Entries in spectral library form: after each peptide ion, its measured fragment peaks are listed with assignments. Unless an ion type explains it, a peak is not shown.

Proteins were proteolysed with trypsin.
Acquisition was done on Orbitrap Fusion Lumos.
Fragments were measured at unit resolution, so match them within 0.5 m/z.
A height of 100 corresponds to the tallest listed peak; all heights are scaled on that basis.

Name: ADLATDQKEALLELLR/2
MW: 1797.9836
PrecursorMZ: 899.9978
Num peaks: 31
157.2 10 y1-H2O
175.1 48 y1
187.1 23 b2
270.1 11 y2-H2O
272.1 12 a3
288.2 32 y2
300.2 100 b3
343.2 9 a4
371.2 32 b4
383.2 13 y3-H2O
401.3 38 y3
444.3 6 a5
454.2 7 b5-H2O
472.1 12 b5
512.3 7 y4-H2O
530.2 31 y4
542.9 7 y9 2+
587.3 7 b6
597.8 21 y10-H2O 2+
643.3 48 y5
664.4 15 y11 2+
714.9 28 y12 2+
750.3 35 y13 2+
756.5 32 y6
806.9 35 y14 2+
827.5 93 y7
890.9 11 p-H2O 2+
938.6 11 y8-H2O
956.6 80 y8
1327.7 8 y11
1428.8 9 y12
Certainty: secure, 99%